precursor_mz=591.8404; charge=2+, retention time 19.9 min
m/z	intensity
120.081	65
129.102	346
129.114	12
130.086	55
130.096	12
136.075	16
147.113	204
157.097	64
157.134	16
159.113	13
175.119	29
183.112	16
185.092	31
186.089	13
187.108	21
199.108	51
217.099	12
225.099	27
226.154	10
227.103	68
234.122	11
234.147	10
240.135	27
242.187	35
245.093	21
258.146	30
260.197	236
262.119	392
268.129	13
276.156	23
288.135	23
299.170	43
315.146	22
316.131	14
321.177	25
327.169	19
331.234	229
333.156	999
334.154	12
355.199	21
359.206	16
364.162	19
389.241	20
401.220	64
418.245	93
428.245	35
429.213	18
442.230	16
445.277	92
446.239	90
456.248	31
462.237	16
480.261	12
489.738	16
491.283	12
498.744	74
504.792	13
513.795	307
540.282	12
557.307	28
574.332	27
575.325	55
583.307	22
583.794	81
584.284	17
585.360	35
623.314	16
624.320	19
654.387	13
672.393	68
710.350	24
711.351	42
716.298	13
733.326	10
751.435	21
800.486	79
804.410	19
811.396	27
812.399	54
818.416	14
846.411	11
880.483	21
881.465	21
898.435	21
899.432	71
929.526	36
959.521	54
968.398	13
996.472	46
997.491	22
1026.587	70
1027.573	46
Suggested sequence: GVPEKSPVLEK
Chance of being right: 0.99
Chemical formula: C53H91N13O17; Theoretical neutral mass: 1181.6656 Da; Error: +0.6 ppm; Share of listed intensity explained: 26%; Source protein: Ladinin-1 (LAD1, O00515); Location: 172-182; Species: Homo sapiens; Neutral mass: 1181.666 Da
Labelled peaks: 129.10 a2 | 130.09 y1-NH3 | 147.11 y1 | 157.10 b2 | 226.15 a3 | 258.15 y2-H2O | 276.16 y2 | 355.20 int. PEK | 389.24 y3 | 442.23 int. PEKS | 504.79 y9-H2O++ | 513.80 y9++ | 585.36 y5 | 654.39 y6-H2O | 672.39 y6 | 800.49 y7 | 929.53 y8 | 1026.59 y9
Probably co-isolated: VSPSTSYTPSR (2+), giving 175.12 y1 | 187.11 b2 | 359.21 y3 | 623.31 y5 | 710.35 y6 | 811.40 y7

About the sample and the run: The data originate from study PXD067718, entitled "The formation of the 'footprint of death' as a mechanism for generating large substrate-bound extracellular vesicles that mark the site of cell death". Organism: Homo sapiens. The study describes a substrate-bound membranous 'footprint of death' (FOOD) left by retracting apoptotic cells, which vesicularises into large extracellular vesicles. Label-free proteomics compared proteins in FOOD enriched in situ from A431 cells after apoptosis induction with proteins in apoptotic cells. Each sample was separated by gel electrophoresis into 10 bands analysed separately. The sample: strain: A431; treatment: BH3-mimetic cocktail (ABT-737 plus S63845); dose: 2.5 µM ABT-737, 0.5 µM S63845. Protein digestion was performed with trypsin. The instrument in this experiment was Orbitrap Eclipse; ions were fragmented by HCD.